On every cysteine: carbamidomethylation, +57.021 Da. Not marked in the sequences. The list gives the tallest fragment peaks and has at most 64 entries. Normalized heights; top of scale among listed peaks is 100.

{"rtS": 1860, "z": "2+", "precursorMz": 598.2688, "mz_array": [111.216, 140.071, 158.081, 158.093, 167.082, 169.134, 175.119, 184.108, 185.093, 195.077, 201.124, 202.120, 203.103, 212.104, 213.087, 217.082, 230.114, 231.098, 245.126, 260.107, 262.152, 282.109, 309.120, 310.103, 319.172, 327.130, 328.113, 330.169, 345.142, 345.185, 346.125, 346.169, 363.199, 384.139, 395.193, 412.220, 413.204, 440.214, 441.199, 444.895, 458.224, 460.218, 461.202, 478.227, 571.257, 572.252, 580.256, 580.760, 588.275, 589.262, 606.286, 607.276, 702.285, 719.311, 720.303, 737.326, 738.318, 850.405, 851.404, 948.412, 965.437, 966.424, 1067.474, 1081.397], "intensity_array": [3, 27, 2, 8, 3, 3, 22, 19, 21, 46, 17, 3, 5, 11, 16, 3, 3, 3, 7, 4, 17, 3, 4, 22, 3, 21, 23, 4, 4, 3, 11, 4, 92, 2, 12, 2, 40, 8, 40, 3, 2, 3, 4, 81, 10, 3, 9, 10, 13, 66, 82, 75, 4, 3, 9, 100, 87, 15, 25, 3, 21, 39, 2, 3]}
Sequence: QTDLMQ(deam)DTSR (high, 85%); else QTDLMQDTSR with an M+1 precursor (very low, 5%); else Q(deam)TDLMQDTSR (very low, 5%)
Modified residues: deamidation on Q6; Calculated mass: 1194.5187 Da; Precursor mass error: +3.7 ppm; Bond coverage: 9 of 9; From protein: Oncostatin-M (OSM, P13725); Residues: 45-54; Species: Homo sapiens; Measured neutral mass: 1194.523 Da
Identified fragments (best match):
y1-NH3 158.093
y1 175.119
a2 202.120
b2-H2O 212.104
b2-NH3 213.087
internal-TD 217.082
b2 230.114
y2-NH3 245.126
y2 262.152
b3-H2O 327.130
b3-NH3 328.113
internal-TDL 330.169
b3 345.142
y3-H2O 345.185
internal-Q(deam)DT 346.125
y3-NH3 346.169
y3 363.199
b4-H2O 440.214
b4-NH3 441.199
b4 458.224
y4-H2O 460.218
y4-NH3 461.202
y4 478.227
b5-H2O 571.257
b5 589.262
y5 607.276
y6-H2O 720.303
y6 738.318
y7 851.404
y8-H2O 948.412
y8 966.424
y9 1067.474

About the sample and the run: The sample under study is from Homo sapiens. The peptides result from digestion with trypsin. Precursor fragmentation: HCD.